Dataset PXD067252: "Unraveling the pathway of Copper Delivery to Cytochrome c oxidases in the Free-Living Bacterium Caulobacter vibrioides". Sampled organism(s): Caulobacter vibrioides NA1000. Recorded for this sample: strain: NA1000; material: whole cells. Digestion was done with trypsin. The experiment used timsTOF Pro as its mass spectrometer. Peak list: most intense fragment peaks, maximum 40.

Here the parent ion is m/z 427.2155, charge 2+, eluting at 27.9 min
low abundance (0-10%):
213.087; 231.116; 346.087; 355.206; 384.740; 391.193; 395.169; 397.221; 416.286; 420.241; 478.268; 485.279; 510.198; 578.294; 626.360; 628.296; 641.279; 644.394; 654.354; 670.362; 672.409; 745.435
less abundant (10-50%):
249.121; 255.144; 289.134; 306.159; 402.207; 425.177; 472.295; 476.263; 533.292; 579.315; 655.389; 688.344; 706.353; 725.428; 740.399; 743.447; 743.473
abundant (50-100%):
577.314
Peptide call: FETGLMR (confidence 0.98)
Modifications: none; Molecular formula: C37H60N10O11S; Monoisotopic mass: 852.4164 Da; Mass error: +0.1 ppm; Share of listed intensity explained: 39%; Bonds covered: 4 of 6; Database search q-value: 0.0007; Taxon: Caulobacter vibrioides; Order not shown by the fragments: G4-L5, M6-R7
Ion assignments: y(5) (577.314) | y(6)-H2O (688.344) | y(6) (706.353) | y(2)-NH3 (289.134) | y(4) (476.263) | a(2) (249.121) | y(2) (306.159)